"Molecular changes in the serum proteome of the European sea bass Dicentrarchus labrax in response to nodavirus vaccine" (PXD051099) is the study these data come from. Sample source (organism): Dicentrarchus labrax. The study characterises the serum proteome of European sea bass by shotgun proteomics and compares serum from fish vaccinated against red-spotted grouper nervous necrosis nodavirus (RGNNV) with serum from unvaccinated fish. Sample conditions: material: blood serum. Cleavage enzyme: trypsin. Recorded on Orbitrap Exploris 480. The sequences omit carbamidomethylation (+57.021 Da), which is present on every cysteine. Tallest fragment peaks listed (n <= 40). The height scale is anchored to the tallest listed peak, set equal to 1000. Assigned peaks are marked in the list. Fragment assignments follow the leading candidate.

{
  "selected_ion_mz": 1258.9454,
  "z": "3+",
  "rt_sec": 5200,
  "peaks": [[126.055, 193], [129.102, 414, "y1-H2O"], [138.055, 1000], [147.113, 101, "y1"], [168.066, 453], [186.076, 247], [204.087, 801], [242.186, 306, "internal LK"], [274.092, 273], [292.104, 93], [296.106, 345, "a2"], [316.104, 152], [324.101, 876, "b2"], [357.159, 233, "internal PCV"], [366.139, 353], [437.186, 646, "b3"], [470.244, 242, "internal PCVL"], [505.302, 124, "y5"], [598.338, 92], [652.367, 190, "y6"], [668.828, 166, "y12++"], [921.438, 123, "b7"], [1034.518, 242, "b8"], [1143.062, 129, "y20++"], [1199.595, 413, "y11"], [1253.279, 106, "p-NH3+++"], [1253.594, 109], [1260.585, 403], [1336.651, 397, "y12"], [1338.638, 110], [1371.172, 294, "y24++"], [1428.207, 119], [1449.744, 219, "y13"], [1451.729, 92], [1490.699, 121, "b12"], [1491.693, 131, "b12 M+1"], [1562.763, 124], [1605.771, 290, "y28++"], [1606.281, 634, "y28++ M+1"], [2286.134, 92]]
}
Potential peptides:
1) CYLKPCVLPEETPNGYYQIIHGEDFVFGTTVK (confidence 90%)
Molecular formula: C173H256N40O51S2
Precursor error: +0.9 ppm
Share of listed intensity explained: 59%
Cleavages seen: 12 of 31
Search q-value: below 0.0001
Organism: Dicentrarchus labrax
Order not shown by the fragments: C1-Y2, P5-V7, P9-T12, P13-I19, G22-V26, G28-V31